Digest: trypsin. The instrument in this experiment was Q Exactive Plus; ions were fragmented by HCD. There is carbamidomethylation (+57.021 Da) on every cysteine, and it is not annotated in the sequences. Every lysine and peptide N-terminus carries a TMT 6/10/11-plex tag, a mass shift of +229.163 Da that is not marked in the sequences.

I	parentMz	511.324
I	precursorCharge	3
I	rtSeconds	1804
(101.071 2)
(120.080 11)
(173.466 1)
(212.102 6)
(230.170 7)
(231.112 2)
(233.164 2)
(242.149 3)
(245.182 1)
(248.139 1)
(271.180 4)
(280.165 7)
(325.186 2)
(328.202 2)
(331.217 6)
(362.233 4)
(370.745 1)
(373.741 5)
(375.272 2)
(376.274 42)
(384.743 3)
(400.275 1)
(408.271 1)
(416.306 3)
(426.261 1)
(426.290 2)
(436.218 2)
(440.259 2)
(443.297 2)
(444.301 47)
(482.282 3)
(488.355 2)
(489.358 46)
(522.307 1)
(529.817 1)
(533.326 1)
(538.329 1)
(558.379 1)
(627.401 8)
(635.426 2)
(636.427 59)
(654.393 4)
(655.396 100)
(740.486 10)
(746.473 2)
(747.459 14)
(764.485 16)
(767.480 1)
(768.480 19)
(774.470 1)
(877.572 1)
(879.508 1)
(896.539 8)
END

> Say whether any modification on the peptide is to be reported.
No, none.

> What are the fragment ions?
imm Q (101.07), imm F (120.08), internal PN (212.10), intact tag (230.17), internal IQ (242.15), y2++ (245.18), internal LPN (325.19), b1 (331.22), y1 (376.27), a2 (416.31), b2-H2O (426.29), b2 (444.30), y2 (489.36), a4 (627.40), y3 (636.43), b4 (655.40), a5 (740.49), y4-H2O (746.47), y4-NH3 (747.46), y4 (764.49), b5 (768.48), y5 (877.57), b6-NH3 (879.51), b6 (896.54)

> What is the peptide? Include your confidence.
#1 TLPNIQFLK - confident

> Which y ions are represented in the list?
y1, y2, y3, y4 and y5.

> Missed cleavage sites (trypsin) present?
It has none.

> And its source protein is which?
Serine/threonine-protein phosphatase (CTHT_0067500, G0SGT5, Chaetomium thermophilum), residues 80 to 88.